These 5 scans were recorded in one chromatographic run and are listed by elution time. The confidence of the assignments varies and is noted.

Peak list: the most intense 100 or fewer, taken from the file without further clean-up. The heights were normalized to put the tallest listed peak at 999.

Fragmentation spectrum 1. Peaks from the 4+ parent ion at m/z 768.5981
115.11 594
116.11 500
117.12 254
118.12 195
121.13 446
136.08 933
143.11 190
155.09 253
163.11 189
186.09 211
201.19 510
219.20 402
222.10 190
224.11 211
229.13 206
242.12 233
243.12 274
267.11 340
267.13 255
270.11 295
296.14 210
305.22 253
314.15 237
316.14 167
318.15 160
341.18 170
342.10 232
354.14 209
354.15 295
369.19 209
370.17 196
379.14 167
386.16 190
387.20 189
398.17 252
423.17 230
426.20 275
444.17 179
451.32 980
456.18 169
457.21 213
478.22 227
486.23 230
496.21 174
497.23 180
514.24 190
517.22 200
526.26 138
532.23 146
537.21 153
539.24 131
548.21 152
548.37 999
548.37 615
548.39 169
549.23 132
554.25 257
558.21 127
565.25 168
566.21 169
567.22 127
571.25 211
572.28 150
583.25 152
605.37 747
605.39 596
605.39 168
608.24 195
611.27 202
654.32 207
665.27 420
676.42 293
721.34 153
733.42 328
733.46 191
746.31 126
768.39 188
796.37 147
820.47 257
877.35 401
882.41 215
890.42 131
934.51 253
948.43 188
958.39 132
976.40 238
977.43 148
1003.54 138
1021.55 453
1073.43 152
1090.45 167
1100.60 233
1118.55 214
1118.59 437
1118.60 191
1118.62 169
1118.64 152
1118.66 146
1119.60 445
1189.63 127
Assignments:
y1 +K(itraq8) 451.32
y2 +P 548.37
y3 +G 605.39
y4 +A 676.42
y5 +G 733.46
y6 +S 820.47
y8 +GG 934.51
y9 +S 1021.55
y10 +P 1118.62
y11 +A 1189.63
b3 +MYQ 423.17
b5 +GG 537.21
b6 +A 608.24
b7 +G 665.27
b9 +PD 877.35
b10 +V 976.40
b12 +GG 1090.45
y9-18 1003.54
y10-18 1100.60
b10-18 958.39
b12-17 1073.43
a2 267.11
int. PSGGS 386.16
int. PDVGGA 497.23
reporter ion 115.11
reporter ion 116.11
reporter ion 117.12
reporter ion 118.12
Best hit: MYQGGAGPDVGGAGAAEDDYAPSGGSGAGPK(itraq8)
Assignment confidence: 0.99
Alternative assignments: none in contention
Bonds covered: 17 of 30

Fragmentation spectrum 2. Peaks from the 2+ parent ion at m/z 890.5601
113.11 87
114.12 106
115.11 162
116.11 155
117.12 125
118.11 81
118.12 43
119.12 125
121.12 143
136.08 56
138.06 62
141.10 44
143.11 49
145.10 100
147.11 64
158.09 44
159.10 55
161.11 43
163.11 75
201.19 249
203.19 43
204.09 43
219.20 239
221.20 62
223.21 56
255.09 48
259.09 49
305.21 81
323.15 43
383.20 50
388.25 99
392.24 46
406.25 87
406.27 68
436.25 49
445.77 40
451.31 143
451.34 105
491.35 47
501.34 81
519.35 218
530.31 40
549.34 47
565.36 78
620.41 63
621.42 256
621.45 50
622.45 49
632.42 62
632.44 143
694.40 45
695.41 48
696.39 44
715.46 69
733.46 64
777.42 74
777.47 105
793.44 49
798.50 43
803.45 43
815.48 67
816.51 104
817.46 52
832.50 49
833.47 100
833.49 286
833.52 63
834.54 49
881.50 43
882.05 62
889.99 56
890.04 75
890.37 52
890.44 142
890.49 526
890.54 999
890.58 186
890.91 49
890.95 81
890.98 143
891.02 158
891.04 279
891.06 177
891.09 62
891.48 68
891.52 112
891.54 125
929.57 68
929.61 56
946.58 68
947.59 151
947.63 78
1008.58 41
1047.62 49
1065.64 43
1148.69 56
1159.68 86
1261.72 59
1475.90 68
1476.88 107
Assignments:
y1 +K(itraq8) 451.31
y3 +GI 621.42
y5 +PN(deam) 833.49
y6 +L 946.58
y7 +T 1047.62
y8 +T 1148.69
b2 +(itraq8)-TI 519.35
b3 +I 632.42
b4 +T 733.46
b5 +T 834.54
b6 +L 947.59
b8 +PN(deam) 1159.68
y6-17 929.57
b2-18 501.34
b4-18 715.46
b5-18 816.51
b6-18 929.61
a2 491.35
precursor-17^2 882.05
intact tag 305.21
reporter ion 113.11
reporter ion 114.12
reporter ion 115.11
reporter ion 116.11
reporter ion 117.12
reporter ion 118.11
reporter ion 118.12
reporter ion 119.12
Best hit: (itraq8)-TIITTLPN(deam)GIK(itraq8)
Assignment confidence: 0.99
Alternative assignments: none in contention
Bonds covered: 7 of 10

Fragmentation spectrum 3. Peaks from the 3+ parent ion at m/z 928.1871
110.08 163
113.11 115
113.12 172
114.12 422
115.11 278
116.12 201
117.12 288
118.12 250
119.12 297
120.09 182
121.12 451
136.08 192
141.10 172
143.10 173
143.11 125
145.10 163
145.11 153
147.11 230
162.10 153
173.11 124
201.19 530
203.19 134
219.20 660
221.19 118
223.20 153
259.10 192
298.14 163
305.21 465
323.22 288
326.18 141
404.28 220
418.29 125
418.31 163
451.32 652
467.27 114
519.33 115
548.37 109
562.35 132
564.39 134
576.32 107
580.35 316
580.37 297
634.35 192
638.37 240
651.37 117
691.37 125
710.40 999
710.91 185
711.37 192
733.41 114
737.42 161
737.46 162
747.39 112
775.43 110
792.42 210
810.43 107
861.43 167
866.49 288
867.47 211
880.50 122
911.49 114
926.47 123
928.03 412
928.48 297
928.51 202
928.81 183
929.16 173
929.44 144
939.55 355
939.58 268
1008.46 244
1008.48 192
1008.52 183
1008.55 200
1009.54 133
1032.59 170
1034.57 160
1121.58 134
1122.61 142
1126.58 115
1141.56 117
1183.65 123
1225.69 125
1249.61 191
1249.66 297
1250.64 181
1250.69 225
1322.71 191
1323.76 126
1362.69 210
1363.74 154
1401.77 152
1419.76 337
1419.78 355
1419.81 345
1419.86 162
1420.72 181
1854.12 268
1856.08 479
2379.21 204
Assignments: no assignments
Best hit: none found

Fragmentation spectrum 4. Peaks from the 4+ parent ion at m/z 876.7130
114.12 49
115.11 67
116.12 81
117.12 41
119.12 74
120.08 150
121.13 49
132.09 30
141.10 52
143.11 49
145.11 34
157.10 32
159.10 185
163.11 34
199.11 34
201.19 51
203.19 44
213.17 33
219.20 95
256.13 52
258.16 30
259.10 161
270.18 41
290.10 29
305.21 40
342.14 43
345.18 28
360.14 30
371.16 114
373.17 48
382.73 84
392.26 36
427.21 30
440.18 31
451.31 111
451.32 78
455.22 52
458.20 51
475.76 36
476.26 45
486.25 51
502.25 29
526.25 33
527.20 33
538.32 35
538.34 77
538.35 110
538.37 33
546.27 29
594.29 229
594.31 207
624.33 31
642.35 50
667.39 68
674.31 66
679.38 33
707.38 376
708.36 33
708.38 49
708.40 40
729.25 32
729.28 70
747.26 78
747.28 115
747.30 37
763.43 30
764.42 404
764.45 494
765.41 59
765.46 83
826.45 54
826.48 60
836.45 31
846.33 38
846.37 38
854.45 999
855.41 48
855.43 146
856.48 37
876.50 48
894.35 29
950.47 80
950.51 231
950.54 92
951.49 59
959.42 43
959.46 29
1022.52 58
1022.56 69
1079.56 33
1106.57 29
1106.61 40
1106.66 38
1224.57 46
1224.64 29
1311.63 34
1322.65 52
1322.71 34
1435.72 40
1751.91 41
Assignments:
y1 +K(itraq8) 451.32
y2 +S 538.35
y3 +E 667.39
y4 +P 764.45
y4^2 382.73
y5 +W 950.51
y5^2 475.76
y7 +GV 1106.61
y9 +DT 1322.71
b3 +(itraq8)-SSD 594.31
b4 +L 707.38
b5 +F 854.45
b6 +P 951.49
b7 +A 1022.56
b10 +SDS 1311.63
b5-18 836.45
precursor^2 1751.91
int. IVG 270.18
int. DTGV 373.17
intact tag 305.21
reporter ion 114.12
reporter ion 115.11
reporter ion 116.12
reporter ion 117.12
reporter ion 119.12
y5^2 13C 476.26
b4 13C 708.38
Best hit: (itraq8)-SSDLFPASDSSSDVIVGVLDTGVWPESK(itraq8) via the M+1 peak
Assignment confidence: 0.99
Alternative assignments: none in contention
Bonds covered: 13 of 27

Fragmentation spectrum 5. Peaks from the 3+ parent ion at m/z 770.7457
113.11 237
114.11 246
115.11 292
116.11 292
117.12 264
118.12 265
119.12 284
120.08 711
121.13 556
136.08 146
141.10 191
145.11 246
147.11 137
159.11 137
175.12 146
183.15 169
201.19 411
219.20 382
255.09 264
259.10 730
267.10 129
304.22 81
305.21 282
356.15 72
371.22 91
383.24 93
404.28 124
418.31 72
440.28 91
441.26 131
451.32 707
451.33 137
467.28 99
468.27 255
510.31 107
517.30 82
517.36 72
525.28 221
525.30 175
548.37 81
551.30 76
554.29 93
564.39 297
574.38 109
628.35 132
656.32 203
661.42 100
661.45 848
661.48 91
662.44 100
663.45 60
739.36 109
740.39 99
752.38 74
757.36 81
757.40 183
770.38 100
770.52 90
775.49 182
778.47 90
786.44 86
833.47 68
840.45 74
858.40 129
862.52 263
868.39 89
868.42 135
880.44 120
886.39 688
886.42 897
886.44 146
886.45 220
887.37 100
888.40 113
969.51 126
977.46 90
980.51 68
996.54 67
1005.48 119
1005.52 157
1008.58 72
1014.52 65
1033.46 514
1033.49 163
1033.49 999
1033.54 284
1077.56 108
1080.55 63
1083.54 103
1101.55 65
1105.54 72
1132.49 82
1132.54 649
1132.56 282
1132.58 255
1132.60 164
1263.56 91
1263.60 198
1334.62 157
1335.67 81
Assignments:
y1 +K(itraq8) 451.32
y2 +L 564.39
y3 +P 661.45
y4 +N 775.49
y5 +S 862.52
b1 +(itraq8)-Y 468.27
b2 +G 525.30
b5 +MTE 886.42
b6 +F 1033.49
b7 +V 1132.56
b8 +M 1263.60
b9 +A 1334.62
b4-18 739.36
b5-18 868.42
a1 440.28
a3 628.35
intact tag 305.21
reporter ion 113.11
reporter ion 114.11
reporter ion 115.11
reporter ion 116.11
reporter ion 117.12
reporter ion 118.12
reporter ion 119.12
Best hit: (itraq8)-YGMTEFVMALSNPLK(itraq8) via the M+1 peak
Assignment confidence: 0.99
Alternative assignments: none in contention
Bonds covered: 12 of 14

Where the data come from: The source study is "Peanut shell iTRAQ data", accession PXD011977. The sample material stems from Arachis hypogaea. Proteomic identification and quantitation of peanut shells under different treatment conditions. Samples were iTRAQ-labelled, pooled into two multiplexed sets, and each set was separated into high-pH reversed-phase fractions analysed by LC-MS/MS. Conditions of this sample: run type: fraction series; material: shell; extract: high-pH reversed-phase peptide fraction; itraq channels: mixed treatment conditions. The protease here was trypsin. Measured on TripleTOF 5600.